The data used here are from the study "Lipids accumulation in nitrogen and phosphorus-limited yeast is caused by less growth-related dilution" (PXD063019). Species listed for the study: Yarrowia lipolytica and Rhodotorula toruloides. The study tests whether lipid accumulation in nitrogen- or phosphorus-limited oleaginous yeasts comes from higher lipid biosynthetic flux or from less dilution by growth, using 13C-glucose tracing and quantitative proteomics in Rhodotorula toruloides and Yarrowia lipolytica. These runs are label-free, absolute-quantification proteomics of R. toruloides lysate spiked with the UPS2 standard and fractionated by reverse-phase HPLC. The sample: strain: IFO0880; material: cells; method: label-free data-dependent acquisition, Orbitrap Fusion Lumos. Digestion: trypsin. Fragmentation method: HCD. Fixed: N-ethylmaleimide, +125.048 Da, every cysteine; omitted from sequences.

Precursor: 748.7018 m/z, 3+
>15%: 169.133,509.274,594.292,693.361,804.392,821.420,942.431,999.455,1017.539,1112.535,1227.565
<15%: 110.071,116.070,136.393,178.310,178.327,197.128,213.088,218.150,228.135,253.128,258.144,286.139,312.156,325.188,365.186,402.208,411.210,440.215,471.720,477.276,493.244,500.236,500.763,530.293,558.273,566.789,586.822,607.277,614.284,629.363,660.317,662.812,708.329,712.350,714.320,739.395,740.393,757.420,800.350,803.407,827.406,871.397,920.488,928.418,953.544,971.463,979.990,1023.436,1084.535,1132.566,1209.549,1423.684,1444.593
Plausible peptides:
  DGLPSHTYGALDPVQVTQM(ox)AK (prob. 0.99)
Mass error: -2.5 ppm
Matched intensity: 86%
Bonds covered: 15 of 20
Annotated peaks: {"b(12)": 1227.565, "y(7)": 821.420, "y(9)^2": 509.274, "y(9)": 1017.539, "y(5)": 594.292, "y(6)": 693.361, "b(10)": 999.455, "b(11)": 1112.535, "internal PV-CO": 169.133, "y(7)-NH3": 804.392, "y(8)": 920.488, "internal PVQ": 325.188, "y(7)-CH4SO": 757.420, "b(12)-H2O": 1209.549, "y(7)-H2O^2": 402.208, "b(14)": 1423.684, "b(13)^2": 662.812, "internal PV": 197.128, "y(10)": 1132.566, "b(8)": 871.397, "b(7)": 708.329, "y(18)^2": 979.990, "y(9)-CH4SO": 953.544, "y(5)-CH4SO": 530.293, "y(6)-CH4SO": 629.363, "y(10)^2": 566.789, "y(4)": 493.244, "internal DPV": 312.156, "y(3)": 365.186, "b(3)": 286.139, "b(9)": 928.418, "y(9)-NH3^2": 500.763, "y(7)^2": 411.210, "y(9)-CH4SO^2": 477.276, "y(7)-H2O": 803.407, "b(12)^2": 614.284, "internal DP": 213.088, "y(10)-NH3^2": 558.273, "b(10)^2": 500.236, "a(3)": 258.144, "internal DPVQ": 440.215, "b(14)^2": 712.350, "internal VQ": 228.135, "H immonium": 110.071, "y(18)-NH3^2": 971.463, "b(6)": 607.277, "y(2)": 218.150}